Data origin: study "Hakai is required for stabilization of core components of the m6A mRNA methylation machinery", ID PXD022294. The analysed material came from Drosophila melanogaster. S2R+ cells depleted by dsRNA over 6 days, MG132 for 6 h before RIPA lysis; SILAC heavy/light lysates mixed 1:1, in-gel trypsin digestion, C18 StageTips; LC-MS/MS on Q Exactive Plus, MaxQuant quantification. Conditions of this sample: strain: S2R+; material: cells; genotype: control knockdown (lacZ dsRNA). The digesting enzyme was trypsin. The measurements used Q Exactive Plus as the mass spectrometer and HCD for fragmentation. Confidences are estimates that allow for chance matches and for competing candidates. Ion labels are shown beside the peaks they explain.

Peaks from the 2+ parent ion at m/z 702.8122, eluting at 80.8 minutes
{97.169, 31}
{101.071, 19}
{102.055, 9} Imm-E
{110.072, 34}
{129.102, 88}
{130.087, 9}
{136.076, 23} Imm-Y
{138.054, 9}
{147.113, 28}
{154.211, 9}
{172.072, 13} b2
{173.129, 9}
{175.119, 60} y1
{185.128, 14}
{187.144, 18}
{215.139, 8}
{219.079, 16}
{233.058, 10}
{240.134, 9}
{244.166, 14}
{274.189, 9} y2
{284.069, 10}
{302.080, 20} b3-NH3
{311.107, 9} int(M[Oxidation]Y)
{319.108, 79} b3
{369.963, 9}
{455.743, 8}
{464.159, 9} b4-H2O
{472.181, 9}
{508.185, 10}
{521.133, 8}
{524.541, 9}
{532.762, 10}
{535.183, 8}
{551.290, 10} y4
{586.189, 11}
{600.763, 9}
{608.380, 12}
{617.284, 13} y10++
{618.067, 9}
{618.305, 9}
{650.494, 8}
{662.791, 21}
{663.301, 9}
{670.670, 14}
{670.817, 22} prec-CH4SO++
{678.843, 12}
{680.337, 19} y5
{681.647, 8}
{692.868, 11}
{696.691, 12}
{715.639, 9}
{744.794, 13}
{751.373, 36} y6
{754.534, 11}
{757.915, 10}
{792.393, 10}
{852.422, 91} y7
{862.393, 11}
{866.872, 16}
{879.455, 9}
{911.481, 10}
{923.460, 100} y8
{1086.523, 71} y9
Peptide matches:
#1 NGM[Oxidation]YATAENYVR 0.99
Chemical formula: C59H89N17O21S
Error: -2.9 ppm
Backbone bonds with an ion: 9 of 11
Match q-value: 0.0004
Neutral mass: 1403.610 Da